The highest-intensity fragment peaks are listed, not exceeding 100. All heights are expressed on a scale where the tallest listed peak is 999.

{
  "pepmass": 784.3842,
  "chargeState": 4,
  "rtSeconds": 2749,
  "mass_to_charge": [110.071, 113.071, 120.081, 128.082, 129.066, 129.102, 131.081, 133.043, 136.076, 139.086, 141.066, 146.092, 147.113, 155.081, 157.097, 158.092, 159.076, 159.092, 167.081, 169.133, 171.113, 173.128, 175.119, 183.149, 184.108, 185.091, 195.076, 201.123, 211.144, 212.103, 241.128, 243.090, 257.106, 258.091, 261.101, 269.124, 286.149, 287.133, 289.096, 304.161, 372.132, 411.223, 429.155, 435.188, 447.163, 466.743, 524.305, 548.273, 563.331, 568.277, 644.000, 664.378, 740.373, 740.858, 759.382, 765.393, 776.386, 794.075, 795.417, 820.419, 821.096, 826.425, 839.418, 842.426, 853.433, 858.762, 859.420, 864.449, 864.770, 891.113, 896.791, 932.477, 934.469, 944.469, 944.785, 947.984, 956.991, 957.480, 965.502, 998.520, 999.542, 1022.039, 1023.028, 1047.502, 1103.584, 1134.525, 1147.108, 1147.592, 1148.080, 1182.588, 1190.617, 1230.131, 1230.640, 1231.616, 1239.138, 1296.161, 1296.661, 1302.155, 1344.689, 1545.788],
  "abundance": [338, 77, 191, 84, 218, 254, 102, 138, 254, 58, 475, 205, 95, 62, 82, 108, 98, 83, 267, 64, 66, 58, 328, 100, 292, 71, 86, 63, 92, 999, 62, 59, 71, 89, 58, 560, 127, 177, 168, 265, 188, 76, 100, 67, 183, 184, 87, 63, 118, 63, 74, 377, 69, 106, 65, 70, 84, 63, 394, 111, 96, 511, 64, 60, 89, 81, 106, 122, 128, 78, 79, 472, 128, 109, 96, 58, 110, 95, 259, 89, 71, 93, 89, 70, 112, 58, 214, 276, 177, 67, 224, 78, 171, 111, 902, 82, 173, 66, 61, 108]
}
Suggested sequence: GTQC(cam)PNPSSYIPRLLTTNSDHMTFLQR (99%)
Modifications: carbamidomethylation on C4 | Precursor error: +0.1 ppm | Order taken from the database: G1-T2, P12-N18, F24-L25
Peaks accounted for:
H immonium: 110.071
F immonium: 120.081
a2: 131.081
C(cam) immonium: 133.043
Y immonium: 136.076
b2-18: 141.066
internal-PS-28: 157.097
y1-17: 158.092
b2: 159.076
internal-PS-18: 167.081
y1: 175.119
internal-IP-28: 183.149
internal-PN-28: 184.108
internal-PS: 185.091
internal-IP: 211.144
internal-PN: 212.103
internal-C(cam)P: 258.091
internal-QC(cam)-28: 261.101
b3-18: 269.124
y2-17: 286.149
b3: 287.133
internal-QC(cam): 289.096
internal-C(cam)PN: 372.132
b4-18: 429.155
internal-PSSY: 435.188
b4: 447.163
y7^2: 466.743
internal-PSSYI: 548.273
y4: 563.331
y16^3: 644.000
y5: 664.378
y20^3: 794.075
y6: 795.417
y21^3: 826.425
y22^3: 864.449
y23^3: 896.791
y7: 932.477
b25^3: 944.785
y16-17^2: 956.991
y16^2: 965.502
y17^2: 1022.039
y8: 1047.502
y18^2: 1103.584
y9: 1134.525
y19^2: 1147.108
y20^2: 1190.617
y21-18^2: 1230.131
y21-17^2: 1230.640
y21^2: 1239.138
y22^2: 1296.161
y22^2 isotope: 1296.661
y23^2: 1344.689

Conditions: The sample: run type: standard. The fragments were produced by HCD. These are synthetic peptides, not a digest.